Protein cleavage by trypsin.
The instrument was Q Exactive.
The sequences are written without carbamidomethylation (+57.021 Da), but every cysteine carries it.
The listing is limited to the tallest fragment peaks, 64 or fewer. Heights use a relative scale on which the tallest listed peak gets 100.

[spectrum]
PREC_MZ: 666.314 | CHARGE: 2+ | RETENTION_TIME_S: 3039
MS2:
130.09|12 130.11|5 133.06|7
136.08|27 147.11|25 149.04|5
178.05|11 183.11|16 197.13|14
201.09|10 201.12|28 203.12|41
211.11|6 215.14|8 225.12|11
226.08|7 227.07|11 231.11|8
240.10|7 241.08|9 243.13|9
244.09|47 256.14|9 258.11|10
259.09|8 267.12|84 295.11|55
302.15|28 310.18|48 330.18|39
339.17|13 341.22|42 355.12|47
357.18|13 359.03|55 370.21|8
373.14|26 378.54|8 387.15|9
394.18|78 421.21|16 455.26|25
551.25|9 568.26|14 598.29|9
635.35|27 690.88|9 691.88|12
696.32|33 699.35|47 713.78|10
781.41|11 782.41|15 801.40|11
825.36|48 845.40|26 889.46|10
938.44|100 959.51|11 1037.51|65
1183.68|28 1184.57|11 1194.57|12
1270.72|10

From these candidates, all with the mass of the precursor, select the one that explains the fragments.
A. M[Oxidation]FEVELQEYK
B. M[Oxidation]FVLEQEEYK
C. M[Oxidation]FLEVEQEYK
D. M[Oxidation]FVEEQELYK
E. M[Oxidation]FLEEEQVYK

(B)

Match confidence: 0.99
Matched peaks:
m/z 130.09: y1-NH3
m/z 136.08: imm. Y
m/z 147.11: y1
m/z 215.14: int(LE-CO)
m/z 225.12: int(LE-H2O)
m/z 231.11: b2-CH4SO
m/z 240.10: int(EQ-H2O)
m/z 241.08: int(EE-H2O)
m/z 243.13: int(LE)
m/z 258.11: int(EQ)
m/z 259.09: int(EE)
m/z 267.12: a2
m/z 295.11: b2
m/z 310.18: y2
m/z 330.18: b3-CH4SO
m/z 387.15: int(EQE)
m/z 394.18: b3
m/z 421.21: y3-H2O
m/z 568.26: y4
m/z 696.32: y5
m/z 825.36: y6
m/z 938.44: y7
m/z 1037.51: y8
m/z 1184.57: y9